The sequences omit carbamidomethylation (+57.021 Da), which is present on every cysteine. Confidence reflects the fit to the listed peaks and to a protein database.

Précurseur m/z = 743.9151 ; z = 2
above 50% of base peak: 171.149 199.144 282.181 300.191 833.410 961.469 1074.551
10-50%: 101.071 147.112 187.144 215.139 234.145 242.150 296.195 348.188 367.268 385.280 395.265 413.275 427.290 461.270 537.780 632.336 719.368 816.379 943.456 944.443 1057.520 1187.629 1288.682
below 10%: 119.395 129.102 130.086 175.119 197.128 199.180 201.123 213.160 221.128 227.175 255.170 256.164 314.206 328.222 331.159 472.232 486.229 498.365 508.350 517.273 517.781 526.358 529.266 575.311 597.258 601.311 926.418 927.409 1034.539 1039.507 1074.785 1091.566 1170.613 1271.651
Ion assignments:
y1 +K	147.112
y2 +S	234.145
y3 +N	348.188
y4 +L	461.270
y5 +N	575.311
y6 +G	632.336
y7 +S	719.368
y8 +N	833.410
y9 +Q	961.469
y10 +L	1074.551
y10 2+	537.780
y11 +I	1187.629
y12 +T	1288.682
b2 +VV	199.144
b3 +T	300.191
b4 +I	413.275
b5 +L	526.358
y1-H2O	129.102
y1-NH3	130.086
y3-NH3	331.159
y8-NH3	816.379
y9-H2O	943.456
y9-NH3	944.443
y9-H2O 2+	472.232
y10-NH3	1057.520
y10-NH3 2+	529.266
y11-NH3	1170.613
y12-NH3	1271.651
b3-H2O	282.181
b4-H2O	395.265
b5-H2O	508.350
a2	171.149
a4	385.280
a5	498.365
TI-CO internal	187.144
TI-H2O internal	197.128
IL-CO internal	199.180
VT internal	201.123
TI internal	215.139
IL internal	227.175
LQ internal	242.150
VTI-H2O internal	296.195
VTI internal	314.206
TIL internal	328.222
VTIL internal	427.290
imm Q	101.071
Best match: VVTILQNSGNLNSK
Conf.: 0.99
Formula: C63H111N19O22
Error: +0.4 ppm
Intensity explained: 90%
Backbone bonds with an ion: 12 of 13

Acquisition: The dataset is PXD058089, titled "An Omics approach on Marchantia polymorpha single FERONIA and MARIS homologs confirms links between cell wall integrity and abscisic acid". The sample analysed here came from Marchantia polymorpha. Sample details: run type: fraction series; material: thallus with rhizoids; pooled conditions: Tak-1, Tak-2, Mpfer-1, Mpmri-1; extract: strong cation exchange fractionation; fraction: SCX fraction 6. Digestion enzyme: trypsin. Note that the data were acquired on Q Exactive Plus with HCD fragmentation.